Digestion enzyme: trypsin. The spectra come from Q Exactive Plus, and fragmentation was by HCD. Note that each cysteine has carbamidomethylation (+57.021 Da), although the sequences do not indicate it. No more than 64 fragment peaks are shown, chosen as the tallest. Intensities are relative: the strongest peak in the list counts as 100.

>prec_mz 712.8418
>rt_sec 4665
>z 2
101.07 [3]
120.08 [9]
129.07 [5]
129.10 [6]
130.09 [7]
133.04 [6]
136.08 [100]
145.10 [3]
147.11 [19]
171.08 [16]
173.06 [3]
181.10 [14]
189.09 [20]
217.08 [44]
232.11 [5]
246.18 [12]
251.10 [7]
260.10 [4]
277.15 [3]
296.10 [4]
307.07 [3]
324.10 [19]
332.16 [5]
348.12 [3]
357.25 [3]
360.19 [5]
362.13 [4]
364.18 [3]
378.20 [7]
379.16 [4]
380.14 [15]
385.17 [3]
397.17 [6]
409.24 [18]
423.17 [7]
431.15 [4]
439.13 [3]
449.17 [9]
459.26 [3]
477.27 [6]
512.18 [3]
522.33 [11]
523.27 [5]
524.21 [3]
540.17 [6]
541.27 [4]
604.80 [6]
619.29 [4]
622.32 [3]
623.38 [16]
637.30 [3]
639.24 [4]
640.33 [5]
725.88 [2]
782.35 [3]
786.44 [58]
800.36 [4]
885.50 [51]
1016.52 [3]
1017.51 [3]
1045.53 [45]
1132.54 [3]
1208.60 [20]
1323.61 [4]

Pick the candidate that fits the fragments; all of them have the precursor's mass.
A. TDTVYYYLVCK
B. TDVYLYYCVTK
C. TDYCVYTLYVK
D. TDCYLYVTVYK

Candidate C: TDYCVYTLYVK. Matched fragment ions of the b and y series: 5 for A, 5 for B, 16 for C and 8 for D.

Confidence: 0.99
Peaks accounted for: 129.10 -> y1-H2O; 130.09 -> y1-NH3; 133.04 -> imm(C(cam)); 136.08 -> imm(Y); 147.11 -> y1; 189.09 -> a2; 217.08 -> b2; 232.11 -> internal-CV-CO; 246.18 -> y2; 260.10 -> internal-CV; 277.15 -> internal-LY; 296.10 -> internal-YC-CO; 324.10 -> internal-YC; 360.19 -> internal-YTL-H2O; 362.13 -> b3-H2O; 364.18 -> internal-VYT; 378.20 -> internal-YTL; 380.14 -> b3; 409.24 -> y3; 423.17 -> internal-YCV; 439.13 -> internal-DYC; 477.27 -> internal-VYTL; 512.18 -> a4; 522.33 -> y4; 523.27 -> y8++; 524.21 -> internal-CVYT; 540.17 -> b4; 604.80 -> y9++; 623.38 -> y5; 639.24 -> b5; 786.44 -> y6; 885.50 -> y7; 1045.53 -> y8; 1208.60 -> y9; 1323.61 -> y10